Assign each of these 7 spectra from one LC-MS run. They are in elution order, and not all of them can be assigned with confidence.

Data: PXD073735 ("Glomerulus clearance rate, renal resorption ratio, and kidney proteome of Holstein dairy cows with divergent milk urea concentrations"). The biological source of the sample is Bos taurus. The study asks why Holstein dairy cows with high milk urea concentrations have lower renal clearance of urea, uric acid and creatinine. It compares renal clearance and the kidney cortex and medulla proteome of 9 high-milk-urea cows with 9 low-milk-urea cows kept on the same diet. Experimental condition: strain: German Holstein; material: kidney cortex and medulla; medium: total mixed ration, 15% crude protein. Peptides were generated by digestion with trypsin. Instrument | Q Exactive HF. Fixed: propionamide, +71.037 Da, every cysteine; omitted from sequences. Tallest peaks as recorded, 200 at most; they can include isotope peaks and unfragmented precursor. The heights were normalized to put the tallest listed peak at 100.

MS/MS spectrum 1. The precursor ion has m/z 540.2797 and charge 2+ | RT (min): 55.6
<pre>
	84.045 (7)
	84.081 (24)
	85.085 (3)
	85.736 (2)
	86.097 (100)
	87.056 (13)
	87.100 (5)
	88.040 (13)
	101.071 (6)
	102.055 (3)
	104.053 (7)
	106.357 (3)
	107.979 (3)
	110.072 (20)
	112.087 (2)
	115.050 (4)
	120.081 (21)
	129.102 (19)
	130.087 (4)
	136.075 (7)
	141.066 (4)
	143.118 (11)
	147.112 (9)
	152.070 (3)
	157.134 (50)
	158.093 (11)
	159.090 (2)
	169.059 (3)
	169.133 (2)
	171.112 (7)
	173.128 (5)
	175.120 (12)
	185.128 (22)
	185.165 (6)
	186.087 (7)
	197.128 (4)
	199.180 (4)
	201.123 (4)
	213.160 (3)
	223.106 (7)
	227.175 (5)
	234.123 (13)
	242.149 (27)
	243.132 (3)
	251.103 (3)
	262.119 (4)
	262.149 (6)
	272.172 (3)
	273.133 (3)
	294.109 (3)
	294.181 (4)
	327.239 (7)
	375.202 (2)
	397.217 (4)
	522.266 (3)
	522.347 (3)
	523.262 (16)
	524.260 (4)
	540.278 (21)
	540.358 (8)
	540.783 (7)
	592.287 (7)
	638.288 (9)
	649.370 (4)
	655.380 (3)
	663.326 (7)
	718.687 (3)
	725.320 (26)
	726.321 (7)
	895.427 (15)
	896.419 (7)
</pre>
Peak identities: y1 +R at 175.120; y2 +S at 262.149; y4 +FN at 523.262; y5 +N[+0.9840] at 638.288; y6 +S at 725.320; y8 +GL at 895.427; b2 +AL at 185.128; b3 +G at 242.149; y1-17 at 158.093; a2 at 157.134; precursor(2+) at 540.278; int(LG-28) at 143.118; int(LG) at 171.112; int(LS-28) at 173.128; int(LS) at 201.123; int(FN-28) at 234.123; int(FN) at 262.119; imm L/I at 86.097; imm N at 87.056; imm R-17 at 112.087; imm F at 120.081; imm L/I M+1 at 87.100; precursor(2+) M+1 at 540.783; y6 M+1 at 726.321
Interpretation: ALGLSN[+0.9840]FNSR (prob. 0.98)
Bonds covered: 7 of 9 | From protein: Aldo-keto reductase family 1 member A1 (AKR1A1, Q3ZCJ2) | Observed mass: 1078.545 Da

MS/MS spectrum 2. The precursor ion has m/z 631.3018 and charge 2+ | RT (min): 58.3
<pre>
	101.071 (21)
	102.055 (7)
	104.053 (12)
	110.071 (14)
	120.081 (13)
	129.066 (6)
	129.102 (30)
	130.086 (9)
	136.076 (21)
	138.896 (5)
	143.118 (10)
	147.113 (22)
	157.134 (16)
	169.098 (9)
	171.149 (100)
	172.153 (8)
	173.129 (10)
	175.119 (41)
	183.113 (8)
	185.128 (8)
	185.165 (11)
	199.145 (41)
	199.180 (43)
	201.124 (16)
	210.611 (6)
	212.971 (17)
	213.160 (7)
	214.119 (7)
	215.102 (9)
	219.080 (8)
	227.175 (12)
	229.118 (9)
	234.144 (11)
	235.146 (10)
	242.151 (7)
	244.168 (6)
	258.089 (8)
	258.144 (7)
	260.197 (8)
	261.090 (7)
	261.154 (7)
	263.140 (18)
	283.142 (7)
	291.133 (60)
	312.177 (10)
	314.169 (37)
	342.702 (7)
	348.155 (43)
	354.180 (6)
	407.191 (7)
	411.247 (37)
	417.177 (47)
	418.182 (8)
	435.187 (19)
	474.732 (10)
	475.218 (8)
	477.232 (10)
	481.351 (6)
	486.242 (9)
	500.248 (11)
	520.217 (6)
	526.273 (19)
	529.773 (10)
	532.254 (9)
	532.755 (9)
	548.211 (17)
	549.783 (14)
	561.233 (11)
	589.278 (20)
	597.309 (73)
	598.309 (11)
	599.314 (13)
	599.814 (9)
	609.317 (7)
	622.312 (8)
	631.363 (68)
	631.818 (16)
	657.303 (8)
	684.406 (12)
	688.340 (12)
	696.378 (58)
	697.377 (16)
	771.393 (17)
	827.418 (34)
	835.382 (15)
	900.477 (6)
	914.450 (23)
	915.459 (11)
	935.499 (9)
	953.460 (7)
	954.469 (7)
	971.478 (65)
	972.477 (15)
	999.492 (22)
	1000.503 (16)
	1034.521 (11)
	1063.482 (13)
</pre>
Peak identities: y1 +R at 175.119; y2 +H at 312.177; y3 +V at 411.247; y4 +D at 526.273; y5 +A at 597.309; y6 +V at 696.378; y7 +M at 827.418; y8 +S at 914.450; y9 +G at 971.478; y9(2+) at 486.242; b2 +[+27.9949]-YV at 291.133; b3 +G at 348.155; b4 +S at 435.187; y9-18 at 953.460; y9-18(2+) at 477.232; b4-18 at 417.177; b5-18 at 548.211; a2 at 263.140; a4 at 407.191; int(DV) at 215.102; int(SM) at 219.080; imm M at 104.053; imm H at 110.071; imm Y at 136.076; b4-18 M+1 at 418.182; y5 M+1 at 598.309; y6 M+1 at 697.377; y8 M+1 at 915.459; y9-18 M+1 at 954.469; y9 M+1 at 972.477
Interpretation: [+27.9949]-YVGSMVADVHR (prob. 0.90)
Bonds covered: 9 of 10 | Observed mass: 1260.589 Da

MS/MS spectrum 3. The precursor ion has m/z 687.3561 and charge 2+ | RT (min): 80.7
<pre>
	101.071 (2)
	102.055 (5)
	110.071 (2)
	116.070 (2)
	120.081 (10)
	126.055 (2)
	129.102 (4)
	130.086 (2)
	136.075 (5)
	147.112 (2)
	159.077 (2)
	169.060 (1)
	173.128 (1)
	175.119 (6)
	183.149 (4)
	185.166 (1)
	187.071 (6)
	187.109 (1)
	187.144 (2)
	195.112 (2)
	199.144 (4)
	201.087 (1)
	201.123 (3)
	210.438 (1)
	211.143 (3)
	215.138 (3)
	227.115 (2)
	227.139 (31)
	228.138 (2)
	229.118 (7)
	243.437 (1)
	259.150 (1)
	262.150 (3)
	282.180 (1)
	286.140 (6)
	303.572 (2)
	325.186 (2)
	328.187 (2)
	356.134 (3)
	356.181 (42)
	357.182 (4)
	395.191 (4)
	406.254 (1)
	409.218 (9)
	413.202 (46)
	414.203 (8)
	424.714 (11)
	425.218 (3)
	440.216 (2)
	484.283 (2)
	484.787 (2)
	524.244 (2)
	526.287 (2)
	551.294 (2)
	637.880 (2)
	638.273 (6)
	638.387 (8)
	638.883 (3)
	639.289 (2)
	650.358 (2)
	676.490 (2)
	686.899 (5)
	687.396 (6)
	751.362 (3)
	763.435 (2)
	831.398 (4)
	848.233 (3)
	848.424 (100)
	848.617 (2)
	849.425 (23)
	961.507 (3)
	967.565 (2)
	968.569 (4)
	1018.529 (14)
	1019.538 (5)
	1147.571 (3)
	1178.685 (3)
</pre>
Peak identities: y1 +R at 175.119; y2 +S at 262.150; y3 +F at 409.218; y4 +D at 524.244; y7 +PIN at 848.424; y7(2+) at 424.714; y8 +L at 961.507; y9 +G at 1018.529; y10 +E at 1147.571; b2 +[+27.9949]-VV at 227.139; b3 +E at 356.181; b4 +G at 413.202; b5 +L at 526.287; y7-17 at 831.398; b4-18 at 395.191; a2 at 199.144; a3 at 328.187; int(EG-28) at 159.077; int(EG-18) at 169.060; int(LP-28) at 183.149; int(EG) at 187.071; int(VE-28) at 201.123; int(LP) at 211.143; int(VE) at 229.118; int(VEG) at 286.140; int(PIN) at 325.186; int(PIND) at 440.216; imm E at 102.055; imm F at 120.081; b3 M+1 at 357.182; b4 M+1 at 414.203; y7(2+) M+1 at 425.218; y7 M+1 at 849.425; y9 M+1 at 1019.538
Interpretation: [+27.9949]-VVEGLPINDFSR (prob. 0.90)
Bonds covered: 8 of 11 | From protein: Malate dehydrogenase, cytoplasmic (MDH1, Q3T145) | Observed mass: 1372.698 Da

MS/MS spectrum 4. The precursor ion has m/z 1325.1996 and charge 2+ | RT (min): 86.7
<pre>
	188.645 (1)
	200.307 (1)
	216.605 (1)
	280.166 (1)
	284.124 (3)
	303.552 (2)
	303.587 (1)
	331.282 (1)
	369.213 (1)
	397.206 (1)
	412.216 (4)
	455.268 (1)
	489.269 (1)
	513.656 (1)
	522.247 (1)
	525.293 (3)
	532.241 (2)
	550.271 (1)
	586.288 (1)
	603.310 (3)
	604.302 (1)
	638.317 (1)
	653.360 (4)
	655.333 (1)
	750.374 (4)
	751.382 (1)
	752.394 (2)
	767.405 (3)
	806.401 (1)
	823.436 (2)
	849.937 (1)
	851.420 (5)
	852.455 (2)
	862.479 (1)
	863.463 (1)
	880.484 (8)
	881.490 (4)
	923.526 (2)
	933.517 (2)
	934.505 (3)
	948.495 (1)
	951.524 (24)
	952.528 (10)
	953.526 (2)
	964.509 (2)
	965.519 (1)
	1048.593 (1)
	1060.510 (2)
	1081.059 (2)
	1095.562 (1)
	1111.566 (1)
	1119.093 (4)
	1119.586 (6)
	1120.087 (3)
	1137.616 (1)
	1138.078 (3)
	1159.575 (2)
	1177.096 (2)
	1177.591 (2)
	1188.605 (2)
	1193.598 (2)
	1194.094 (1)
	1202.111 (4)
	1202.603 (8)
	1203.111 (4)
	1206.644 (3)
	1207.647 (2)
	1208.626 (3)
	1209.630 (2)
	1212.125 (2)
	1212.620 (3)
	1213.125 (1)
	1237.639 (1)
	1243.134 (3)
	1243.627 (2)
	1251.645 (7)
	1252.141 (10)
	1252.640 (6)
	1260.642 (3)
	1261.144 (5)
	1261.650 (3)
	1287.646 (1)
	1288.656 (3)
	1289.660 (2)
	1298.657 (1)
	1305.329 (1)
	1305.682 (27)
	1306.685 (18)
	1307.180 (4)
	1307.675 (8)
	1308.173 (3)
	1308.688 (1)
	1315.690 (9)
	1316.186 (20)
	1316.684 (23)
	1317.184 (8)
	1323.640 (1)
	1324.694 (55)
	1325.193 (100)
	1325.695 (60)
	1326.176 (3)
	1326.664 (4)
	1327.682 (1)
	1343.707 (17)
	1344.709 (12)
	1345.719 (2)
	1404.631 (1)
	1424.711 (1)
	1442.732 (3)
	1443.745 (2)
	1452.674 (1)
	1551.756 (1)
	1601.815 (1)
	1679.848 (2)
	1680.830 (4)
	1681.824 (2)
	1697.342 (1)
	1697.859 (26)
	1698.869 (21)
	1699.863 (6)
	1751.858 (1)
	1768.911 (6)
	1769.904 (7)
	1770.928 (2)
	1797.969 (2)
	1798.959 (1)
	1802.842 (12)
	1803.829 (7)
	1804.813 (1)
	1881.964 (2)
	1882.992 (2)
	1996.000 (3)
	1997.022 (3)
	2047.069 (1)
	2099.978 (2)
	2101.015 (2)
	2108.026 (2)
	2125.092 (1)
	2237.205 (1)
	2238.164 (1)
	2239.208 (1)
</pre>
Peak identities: y4 at 489.269; y5 +N at 603.310; y6 +F at 750.374; y7 +T at 851.420; y8 +I at 964.509; y9 +F at 1111.566; y10 +P at 1208.626; y11 +P at 1305.682; y12 +H at 1442.732; y15 +PGT at 1697.859; y16 +A at 1768.911; y17 +L at 1881.964; y18 +N at 1996.000; y20 +LQ at 2237.205; y20(2+) at 1119.093; y22(2+) +AD at 1212.125; y23(2+) +P at 1260.642; b4 at 412.216; b5 +L at 525.293; b6 +Q at 653.360; b7 +N at 767.405; b8 +L at 880.484; b9 +A at 951.524; b10 +P at 1048.593; b12 +GT at 1206.644; b13 +H at 1343.707; b17 at 1797.969; b22(2+) at 1202.111; b23(2+) +V at 1251.645; y5-17 at 586.288; y11-18 at 1287.646; y11-17 at 1288.656; y12-18 at 1424.711; y15-18 at 1679.848; y15-17 at 1680.830; y16-17 at 1751.858; b3-17 at 280.166; b8-18 at 862.479; b8-17 at 863.463; b9-18 at 933.517; b9-17 at 934.505; b22-17(2+) at 1193.598; b23-17(2+) at 1243.134; a9 at 923.526; precursor-18(2+) at 1315.690; precursor-17(2+) at 1316.186; precursor(2+) at 1324.694; int(PAD) at 284.124; int(PADL) at 397.206; y6 M+1 at 751.382; b8 M+1 at 881.490; b9 M+1 at 952.528; b9 M+2 at 953.526; y8 M+1 at 965.519; y20(2+) M+1 at 1119.586; y20(2+) M+2 at 1120.087; b22-17(2+) M+1 at 1194.094; b22(2+) M+1 at 1202.603; b22(2+) M+2 at 1203.111; b12 M+1 at 1207.647; y10 M+1 at 1209.630; y22(2+) M+1 at 1212.620; y22(2+) M+2 at 1213.125; b23-17(2+) M+1 at 1243.627; b23(2+) M+1 at 1252.141; b23(2+) M+2 at 1252.640; y23(2+) M+1 at 1261.144; y23(2+) M+2 at 1261.650; y11-17 M+1 at 1289.660; y11 M+1 at 1306.685; precursor-17(2+) M+1 at 1316.684; precursor-17(2+) M+2 at 1317.184; precursor(2+) M+1 at 1325.193; precursor(2+) M+2 at 1325.695; b13 M+1 at 1344.709; b13 M+2 at 1345.719; y12 M+1 at 1443.745; y15-17 M+1 at 1681.824; y15 M+1 at 1698.869; y15 M+2 at 1699.863; y16 M+1 at 1769.904; b17 M+1 at 1798.959
Interpretation: KPADLQNLAPGTHPPFITFNNEVK at M+1 (prob. 0.99)
Bonds covered: 20 of 23 | From protein: Chloride intracellular channel protein 4 (CLIC4, Q9XSA7) | Observed mass: 2648.385 Da (M+1 peak)

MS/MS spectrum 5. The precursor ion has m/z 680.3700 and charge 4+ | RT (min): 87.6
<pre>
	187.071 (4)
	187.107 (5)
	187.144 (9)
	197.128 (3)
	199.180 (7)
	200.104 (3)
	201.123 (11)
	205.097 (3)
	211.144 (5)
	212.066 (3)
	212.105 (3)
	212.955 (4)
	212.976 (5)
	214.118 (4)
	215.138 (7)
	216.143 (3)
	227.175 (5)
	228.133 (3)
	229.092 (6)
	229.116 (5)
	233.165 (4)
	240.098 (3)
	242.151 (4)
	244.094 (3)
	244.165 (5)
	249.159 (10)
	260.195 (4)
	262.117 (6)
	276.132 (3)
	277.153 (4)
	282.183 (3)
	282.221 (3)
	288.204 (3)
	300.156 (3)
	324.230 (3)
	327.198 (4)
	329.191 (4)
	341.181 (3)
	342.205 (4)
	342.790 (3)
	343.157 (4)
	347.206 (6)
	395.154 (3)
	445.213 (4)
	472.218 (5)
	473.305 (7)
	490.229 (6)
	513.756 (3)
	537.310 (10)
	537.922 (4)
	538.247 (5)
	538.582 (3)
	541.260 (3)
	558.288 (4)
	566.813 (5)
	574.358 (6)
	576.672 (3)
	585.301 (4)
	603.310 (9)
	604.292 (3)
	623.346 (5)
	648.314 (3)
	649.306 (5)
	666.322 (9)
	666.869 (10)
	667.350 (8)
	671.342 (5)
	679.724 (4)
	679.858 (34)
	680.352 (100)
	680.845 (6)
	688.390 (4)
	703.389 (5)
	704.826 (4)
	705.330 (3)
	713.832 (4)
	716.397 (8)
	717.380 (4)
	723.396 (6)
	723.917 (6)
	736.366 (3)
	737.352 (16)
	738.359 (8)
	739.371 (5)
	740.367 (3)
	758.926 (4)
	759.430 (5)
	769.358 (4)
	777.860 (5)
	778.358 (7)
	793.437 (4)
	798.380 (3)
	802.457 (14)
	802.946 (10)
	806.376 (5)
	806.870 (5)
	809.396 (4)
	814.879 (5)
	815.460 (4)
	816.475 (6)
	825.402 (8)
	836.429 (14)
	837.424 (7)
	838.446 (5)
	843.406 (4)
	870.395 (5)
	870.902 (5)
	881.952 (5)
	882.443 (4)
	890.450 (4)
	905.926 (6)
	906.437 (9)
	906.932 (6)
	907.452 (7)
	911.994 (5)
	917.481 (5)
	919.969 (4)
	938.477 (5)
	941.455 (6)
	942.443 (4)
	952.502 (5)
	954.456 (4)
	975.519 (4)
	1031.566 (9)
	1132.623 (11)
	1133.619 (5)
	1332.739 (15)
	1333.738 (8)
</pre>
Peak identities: y4 at 473.305; y5 +T at 574.358; y6 +E at 703.389; y7 +L at 816.475; y9 +NT at 1031.566; y10 +T at 1132.623; y10(2+) at 566.813; y11(2+) +L at 623.346; y12 +S at 1332.739; y12(2+) at 666.869; y13(2+) +I at 723.396; y14(2+) +A at 758.926; y15(2+) +S at 802.457; y18(2+) +N[+0.9840]NA at 952.502; b2 +FG at 205.097; b3 +G at 262.117; b5 +ID at 490.229; b6 +I at 603.310; b7 +L at 716.397; b8 +V at 815.460; y10-17(2+) at 558.288; y15-18(2+) at 793.437; b5-18 at 472.218; b6-18 at 585.301; int(GGI) at 228.133; int(TPT) at 300.156; int(GGID) at 343.157; y14(2+) M+1 at 759.430; y10 M+1 at 1133.619; y12 M+1 at 1333.738
Interpretation: FGGIDILVN[+0.9840]NASAISLTNTLETPTKK (prob. 0.50); alternatively FGGIDILVNN[+0.9840]ASAISLTNTLETPTKK (prob. 0.40)
From protein: Hydroxysteroid dehydrogenase-like protein 2 (HSDL2, A4FUZ6) | Observed mass: 2717.451 Da

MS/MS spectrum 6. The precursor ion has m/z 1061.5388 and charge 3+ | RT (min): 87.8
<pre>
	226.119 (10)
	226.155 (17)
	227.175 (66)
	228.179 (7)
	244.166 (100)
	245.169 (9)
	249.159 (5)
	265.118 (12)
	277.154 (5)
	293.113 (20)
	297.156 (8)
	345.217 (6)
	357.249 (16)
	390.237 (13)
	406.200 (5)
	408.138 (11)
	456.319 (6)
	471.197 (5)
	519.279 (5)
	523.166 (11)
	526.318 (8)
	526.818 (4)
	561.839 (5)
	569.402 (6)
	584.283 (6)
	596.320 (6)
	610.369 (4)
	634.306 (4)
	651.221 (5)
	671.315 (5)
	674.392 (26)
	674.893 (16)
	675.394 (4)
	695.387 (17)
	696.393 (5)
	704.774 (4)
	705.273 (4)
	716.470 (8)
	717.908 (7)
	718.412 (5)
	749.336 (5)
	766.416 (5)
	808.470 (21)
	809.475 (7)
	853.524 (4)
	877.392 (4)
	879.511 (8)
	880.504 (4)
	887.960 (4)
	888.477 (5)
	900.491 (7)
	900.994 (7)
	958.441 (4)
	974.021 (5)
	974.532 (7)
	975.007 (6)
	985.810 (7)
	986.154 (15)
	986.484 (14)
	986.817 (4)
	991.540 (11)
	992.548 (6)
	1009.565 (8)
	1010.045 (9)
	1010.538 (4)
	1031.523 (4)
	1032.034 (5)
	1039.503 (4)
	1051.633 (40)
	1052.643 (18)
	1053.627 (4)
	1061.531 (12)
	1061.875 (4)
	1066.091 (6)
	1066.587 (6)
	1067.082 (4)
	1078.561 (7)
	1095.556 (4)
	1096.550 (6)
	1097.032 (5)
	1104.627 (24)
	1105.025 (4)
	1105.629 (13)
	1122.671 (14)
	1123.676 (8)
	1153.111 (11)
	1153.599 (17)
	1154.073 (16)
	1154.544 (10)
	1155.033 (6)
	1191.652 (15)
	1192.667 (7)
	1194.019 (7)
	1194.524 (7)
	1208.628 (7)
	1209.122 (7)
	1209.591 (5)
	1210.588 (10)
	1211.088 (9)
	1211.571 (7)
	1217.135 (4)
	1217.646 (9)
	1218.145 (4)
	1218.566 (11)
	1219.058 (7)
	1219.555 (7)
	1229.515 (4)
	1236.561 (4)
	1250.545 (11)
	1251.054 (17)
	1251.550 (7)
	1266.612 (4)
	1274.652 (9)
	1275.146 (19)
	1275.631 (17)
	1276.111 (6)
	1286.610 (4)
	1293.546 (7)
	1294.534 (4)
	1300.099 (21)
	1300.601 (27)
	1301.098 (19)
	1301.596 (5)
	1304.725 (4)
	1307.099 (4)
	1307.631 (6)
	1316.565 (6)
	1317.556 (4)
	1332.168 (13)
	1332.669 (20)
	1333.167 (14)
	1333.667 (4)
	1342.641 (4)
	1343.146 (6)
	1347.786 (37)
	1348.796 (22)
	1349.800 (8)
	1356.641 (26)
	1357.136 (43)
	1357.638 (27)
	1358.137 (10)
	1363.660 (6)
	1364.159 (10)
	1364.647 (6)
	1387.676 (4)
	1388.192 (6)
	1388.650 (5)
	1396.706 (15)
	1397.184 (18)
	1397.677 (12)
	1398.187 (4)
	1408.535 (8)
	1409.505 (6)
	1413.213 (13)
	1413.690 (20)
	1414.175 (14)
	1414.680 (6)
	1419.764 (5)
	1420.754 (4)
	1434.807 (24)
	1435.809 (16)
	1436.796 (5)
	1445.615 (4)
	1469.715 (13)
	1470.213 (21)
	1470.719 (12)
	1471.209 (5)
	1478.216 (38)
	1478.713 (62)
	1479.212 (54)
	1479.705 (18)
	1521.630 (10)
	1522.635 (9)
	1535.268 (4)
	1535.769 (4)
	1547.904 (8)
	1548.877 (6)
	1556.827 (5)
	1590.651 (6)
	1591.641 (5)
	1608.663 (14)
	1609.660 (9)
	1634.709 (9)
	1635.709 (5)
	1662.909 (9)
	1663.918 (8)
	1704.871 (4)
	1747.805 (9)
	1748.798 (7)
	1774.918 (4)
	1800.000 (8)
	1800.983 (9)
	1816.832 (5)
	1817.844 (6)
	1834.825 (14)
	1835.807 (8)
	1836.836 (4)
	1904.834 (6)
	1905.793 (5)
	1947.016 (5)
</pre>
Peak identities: y2 +PK at 244.166; y3 +I at 357.249; y4 +V at 456.319; y5 +L at 569.402; y6 +F at 716.470; y7 +H at 853.524; y9 +PT at 1051.633; y9(2+) at 526.318; y10 +A at 1122.671; y10(2+) at 561.839; y12 +PQ at 1347.786; y12(2+) at 674.392; y13 +S at 1434.807; y13(2+) at 717.908; y14 +I at 1547.904; y15 +D at 1662.909; y16 +H at 1800.000; y16(2+) at 900.491; y17 +F at 1947.016; y17(2+) at 974.021; y19(2+) +LA at 1066.091; y20(2+) +C at 1153.111; y21(2+) +Q at 1217.135; y22(2+) +D at 1274.652; y23(2+) +D at 1332.168; y24(2+) +E at 1396.706; y25(2+) +Y at 1478.216; y25(3+) at 985.810; b2 +II at 227.175; b3 +Y at 390.237; b4 +E at 519.279; b5 +D at 634.306; b6 +D at 749.336; b7 +Q at 877.392; b13 at 1634.709; b14 +I at 1747.805; b15 +S at 1834.825; b22(2+) at 1307.099; b23(2+) +L at 1363.660; b25(2+) +VI at 1469.715; y2-18 at 226.155; y21-17(2+) at 1208.628; y24-18(2+) at 1387.676; b15-18 at 1816.832; int(PQ) at 226.119; int(IY-28) at 249.159; int(YE-28) at 265.118; int(IY) at 277.154; int(YE) at 293.113; int(PQA) at 297.156; int(IYE) at 406.200; int(YED) at 408.138; int(AFHD) at 471.197; int(YEDD) at 523.166; int(PTHFL) at 596.320; int(PTHFLV) at 695.387; b2 M+1 at 228.179; y2 M+1 at 245.169; y9(2+) M+1 at 526.818; y12(2+) M+1 at 674.893; y12(2+) M+2 at 675.394; int(PTHFLV) M+1 at 696.393; y13(2+) M+1 at 718.412; y16(2+) M+1 at 900.994; y9 M+1 at 1052.643; y19(2+) M+1 at 1066.587; y19(2+) M+2 at 1067.082; y10 M+1 at 1123.676; y21-17(2+) M+1 at 1209.122; y21(2+) M+1 at 1217.646; y21(2+) M+2 at 1218.145; y22(2+) M+1 at 1275.146; y23(2+) M+1 at 1332.669; y23(2+) M+2 at 1333.167; y23(2+) M+3 at 1333.667; y12 M+1 at 1348.796; y12 M+2 at 1349.800; b23(2+) M+1 at 1364.159; y13 M+1 at 1435.809; b25(2+) M+1 at 1470.213; b25(2+) M+2 at 1470.719; b25(2+) M+3 at 1471.209; y25(2+) M+1 at 1478.713; y25(2+) M+2 at 1479.212; y25(2+) M+3 at 1479.705; b13 M+1 at 1635.709; y15 M+1 at 1663.918; b14 M+1 at 1748.798; b15-18 M+1 at 1817.844
Interpretation: IIYEDDQCLAFHDISPQAPTHFLVIPK at M+1 (prob. 0.99)
Bonds covered: 21 of 26 | Observed mass: 3181.595 Da (M+1 peak)

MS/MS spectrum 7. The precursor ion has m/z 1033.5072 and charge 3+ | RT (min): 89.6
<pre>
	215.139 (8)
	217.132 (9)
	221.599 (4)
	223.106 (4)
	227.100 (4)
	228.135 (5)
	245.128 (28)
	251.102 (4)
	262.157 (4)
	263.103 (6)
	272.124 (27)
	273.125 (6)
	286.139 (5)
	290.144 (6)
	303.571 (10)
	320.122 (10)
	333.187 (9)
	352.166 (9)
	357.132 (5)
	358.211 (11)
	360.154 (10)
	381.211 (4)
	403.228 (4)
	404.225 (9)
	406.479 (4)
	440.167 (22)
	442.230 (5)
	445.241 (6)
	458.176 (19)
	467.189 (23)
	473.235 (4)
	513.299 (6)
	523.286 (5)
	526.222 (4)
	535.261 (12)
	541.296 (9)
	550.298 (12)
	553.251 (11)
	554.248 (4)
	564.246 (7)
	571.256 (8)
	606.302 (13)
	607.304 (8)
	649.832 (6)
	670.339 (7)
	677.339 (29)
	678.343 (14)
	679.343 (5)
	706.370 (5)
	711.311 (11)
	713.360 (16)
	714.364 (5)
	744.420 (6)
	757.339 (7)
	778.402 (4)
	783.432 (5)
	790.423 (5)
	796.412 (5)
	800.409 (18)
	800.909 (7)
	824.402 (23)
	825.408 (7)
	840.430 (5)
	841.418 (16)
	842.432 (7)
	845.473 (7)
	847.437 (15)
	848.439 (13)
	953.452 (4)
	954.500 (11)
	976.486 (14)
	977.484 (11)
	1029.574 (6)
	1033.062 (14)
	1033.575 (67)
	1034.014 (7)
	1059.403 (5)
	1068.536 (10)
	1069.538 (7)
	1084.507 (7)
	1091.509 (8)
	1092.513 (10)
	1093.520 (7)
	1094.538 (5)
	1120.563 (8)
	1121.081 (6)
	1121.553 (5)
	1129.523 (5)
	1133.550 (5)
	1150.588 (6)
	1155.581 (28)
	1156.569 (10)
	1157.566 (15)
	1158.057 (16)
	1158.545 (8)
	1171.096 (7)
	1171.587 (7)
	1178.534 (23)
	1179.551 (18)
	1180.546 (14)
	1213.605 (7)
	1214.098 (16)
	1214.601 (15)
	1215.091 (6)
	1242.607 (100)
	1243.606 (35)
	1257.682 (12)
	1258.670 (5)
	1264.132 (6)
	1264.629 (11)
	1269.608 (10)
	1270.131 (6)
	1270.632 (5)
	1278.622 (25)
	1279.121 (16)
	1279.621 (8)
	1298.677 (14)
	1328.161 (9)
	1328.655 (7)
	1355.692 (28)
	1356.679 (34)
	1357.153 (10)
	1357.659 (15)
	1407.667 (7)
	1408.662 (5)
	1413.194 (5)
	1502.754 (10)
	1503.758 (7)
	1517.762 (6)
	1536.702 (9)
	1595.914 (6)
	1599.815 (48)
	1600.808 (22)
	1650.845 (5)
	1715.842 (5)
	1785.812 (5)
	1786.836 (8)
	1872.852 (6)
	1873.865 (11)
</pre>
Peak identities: y3 +SAR at 333.187; y4 +A at 404.225; y5 +M at 535.261; y6 +A at 606.302; y7 +A at 677.339; y8 +I at 790.423; y9 +G at 847.437; y10 +E at 976.486; y11 +D at 1091.509; y12 +S at 1178.534; y17 at 1785.812; y18 +S at 1872.852; y23(2+) at 1157.566; y24(2+) +L at 1214.098; y25(2+) +E at 1278.622; y26(2+) +V at 1328.161; y27(2+) +G at 1356.679; y28(2+) +L at 1413.194; b3 +AAE at 272.124; b5 +LG at 442.230; b6 +V at 541.296; b7 +E at 670.339; b8 +L at 783.432; b9 +G at 840.430; y21-18(2+) at 1084.507; y25-18(2+) at 1269.608; b6-18 at 523.286; b12-17 at 1094.538; a6 at 513.299; int(GVE) at 286.139; b3 M+1 at 273.125; y6 M+1 at 607.304; y7 M+1 at 678.343; y7 M+2 at 679.343; y9 M+1 at 848.439; y10 M+1 at 977.484; y11 M+1 at 1092.513; y11 M+2 at 1093.520; y24(2+) M+1 at 1214.601; y25(2+) M+1 at 1279.121; y25(2+) M+2 at 1279.621; y26(2+) M+1 at 1328.655; y18 M+1 at 1873.865
Interpretation: AAELGVELGAQ[+0.9840]AISHLEEVSDEGIAAMASAR at M+2 (prob. 0.90)
Bonds covered: 19 of 30 | From protein: Probable imidazolonepropionase (AMDHD1, A5PJV3) | Observed mass: 3097.500 Da (M+2 peak)